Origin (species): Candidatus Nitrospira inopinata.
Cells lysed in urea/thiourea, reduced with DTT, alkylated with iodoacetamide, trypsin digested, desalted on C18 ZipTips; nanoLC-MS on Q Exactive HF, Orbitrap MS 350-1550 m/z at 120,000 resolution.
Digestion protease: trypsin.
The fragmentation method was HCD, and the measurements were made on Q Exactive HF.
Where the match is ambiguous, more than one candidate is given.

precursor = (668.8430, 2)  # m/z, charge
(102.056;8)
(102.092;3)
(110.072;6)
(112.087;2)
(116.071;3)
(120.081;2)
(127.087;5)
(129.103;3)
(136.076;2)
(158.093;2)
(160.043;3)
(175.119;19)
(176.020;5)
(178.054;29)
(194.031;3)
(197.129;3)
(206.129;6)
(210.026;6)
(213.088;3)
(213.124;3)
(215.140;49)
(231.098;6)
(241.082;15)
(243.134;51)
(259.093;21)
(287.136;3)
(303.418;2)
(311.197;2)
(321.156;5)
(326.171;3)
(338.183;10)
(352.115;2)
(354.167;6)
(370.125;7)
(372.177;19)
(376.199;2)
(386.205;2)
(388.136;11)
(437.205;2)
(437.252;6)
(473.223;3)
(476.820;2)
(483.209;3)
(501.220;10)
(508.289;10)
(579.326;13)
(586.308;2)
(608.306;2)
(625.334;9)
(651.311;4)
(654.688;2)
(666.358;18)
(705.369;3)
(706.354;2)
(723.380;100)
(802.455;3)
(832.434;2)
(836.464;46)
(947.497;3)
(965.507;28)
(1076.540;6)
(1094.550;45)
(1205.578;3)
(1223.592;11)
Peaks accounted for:
102.056 → imm E
112.087 → imm R-NH3
136.076 → imm Y
158.093 → y1-NH3
175.119 → y1
215.140 → a2
231.098 → int EE-CO
241.082 → int EE-H2O
243.134 → b2
259.093 → int EE
287.136 → int GSAA
321.156 → y2-NH3
338.183 → y2
354.167 → b3-H2O
370.125 → int EEE-H2O
372.177 → b3
388.136 → int EEE
437.252 → y3
473.223 → a4
483.209 → b4-H2O
501.220 → b4
508.289 → y4
579.326 → y5
666.358 → y6
705.369 → y7-H2O
706.354 → y7-NH3
723.380 → y7
836.464 → y8
947.497 → y9-H2O
965.507 → y9
1076.540 → y10-H2O
1094.550 → y10
1205.578 → y11-H2O
1223.592 → y11
Matches:
- IEEELGSAAVYR	confident
Chemical formula: C58H93N15O21
Precursor mass error: +3.3 ppm
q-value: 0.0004
Protein: Enolase (eno, A0A0S4L042)
Position in protein: 408-419
Organism: Candidatus Nitrospira
Precursor neutral mass: 1335.671 Da
Order not fixed by the main ion series: none